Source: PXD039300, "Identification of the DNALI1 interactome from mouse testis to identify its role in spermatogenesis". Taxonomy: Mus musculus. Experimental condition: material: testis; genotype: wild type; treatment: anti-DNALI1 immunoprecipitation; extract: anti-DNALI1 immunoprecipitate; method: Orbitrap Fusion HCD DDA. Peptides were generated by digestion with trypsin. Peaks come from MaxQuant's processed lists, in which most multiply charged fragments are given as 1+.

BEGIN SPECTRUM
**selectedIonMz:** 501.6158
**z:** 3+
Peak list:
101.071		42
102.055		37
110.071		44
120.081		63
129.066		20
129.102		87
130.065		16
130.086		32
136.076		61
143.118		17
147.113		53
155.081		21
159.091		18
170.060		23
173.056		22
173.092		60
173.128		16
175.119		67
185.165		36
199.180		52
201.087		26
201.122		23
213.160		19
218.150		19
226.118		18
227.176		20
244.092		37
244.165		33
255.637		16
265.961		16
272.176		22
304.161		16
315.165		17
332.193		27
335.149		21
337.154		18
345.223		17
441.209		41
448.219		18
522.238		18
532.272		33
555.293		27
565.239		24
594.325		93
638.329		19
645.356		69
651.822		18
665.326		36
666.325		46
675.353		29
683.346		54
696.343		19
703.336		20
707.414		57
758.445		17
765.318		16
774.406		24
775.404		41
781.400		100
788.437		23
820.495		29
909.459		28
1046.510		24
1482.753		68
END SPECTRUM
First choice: QGK[Carbamidomethyl]SPQLLVYNAK (confidence 0.70)
Ion assignments:
101.071	a1
129.102	y1-H2O
130.086	y1-NH3
136.076	Y immonium
147.113	y1
201.122	y2-NH3
218.150	y2
315.165	y3-NH3
332.193	y3
441.209	b4-NH3
448.219	int VYNA
555.293	b5
594.325	y5
666.325	b6-NH3
683.346	b6
707.414	y6
820.495	y7